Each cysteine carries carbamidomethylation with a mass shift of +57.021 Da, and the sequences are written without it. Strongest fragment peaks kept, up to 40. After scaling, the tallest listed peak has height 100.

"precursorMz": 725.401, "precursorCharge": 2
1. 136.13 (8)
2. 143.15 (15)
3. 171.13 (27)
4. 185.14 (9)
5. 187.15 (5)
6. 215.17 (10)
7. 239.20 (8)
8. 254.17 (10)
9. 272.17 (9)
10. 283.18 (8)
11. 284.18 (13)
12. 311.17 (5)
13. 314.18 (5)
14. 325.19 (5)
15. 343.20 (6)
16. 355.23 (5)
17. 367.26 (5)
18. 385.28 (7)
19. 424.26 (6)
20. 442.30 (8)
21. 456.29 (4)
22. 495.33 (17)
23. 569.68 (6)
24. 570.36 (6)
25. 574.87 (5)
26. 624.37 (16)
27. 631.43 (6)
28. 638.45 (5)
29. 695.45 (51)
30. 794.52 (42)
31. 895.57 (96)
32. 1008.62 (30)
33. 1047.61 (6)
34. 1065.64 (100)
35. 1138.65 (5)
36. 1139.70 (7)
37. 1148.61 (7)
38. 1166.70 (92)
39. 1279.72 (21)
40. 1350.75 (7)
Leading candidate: VALTGLTVAEYFR(+10)
Estimated confidence: secure
Lower-ranked matches: none
Modifications: a heavy SILAC label on R13
Elemental formula: C61[13C]6H106N12[15N]4O19
Monoisotopic mass: 1448.7903 Da
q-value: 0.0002
Residues the ladder does not order: Y11-F12
Annotated peaks:
- 185.14: y1
- 495.33: y3
- 624.37: y4
- 695.45: y5
- 794.52: y6
- 895.57: y7
- 1008.62: y8
- 1065.64: y9
- 1166.70: y10
- 1279.72: y11
- 1350.75: y12
- 171.13: b2
- 284.18: b3
- 385.28: b4
- 442.30: b5
- 314.18: y2-18
- 1047.61: y9-18
- 1148.61: y10-18
- 574.87: y10-18^2
- 631.43: y11-18^2
- 367.26: b4-18
- 424.26: b5-18
- 638.45: b7-18
- 143.15: a2
- 136.13: imm(Y)

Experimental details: Derived from Homo sapiens. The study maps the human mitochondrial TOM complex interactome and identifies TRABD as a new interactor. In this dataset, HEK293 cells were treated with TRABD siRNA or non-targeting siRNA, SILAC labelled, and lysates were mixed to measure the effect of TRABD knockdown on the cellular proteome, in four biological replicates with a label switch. Experimental condition: strain: HEK293 Flp-In T-REx; material: whole cell lysate; medium: SILAC DMEM high glucose with 10% dialyzed FBS; time: 72 h after siRNA transfection; silac mix: TRABD siRNA versus non-targeting siRNA. Proteins were proteolysed with trypsin. The instrument in this experiment was Orbitrap Ascend; ions were fragmented by HCD. Fragment m/z values are accurate only to about 0.5.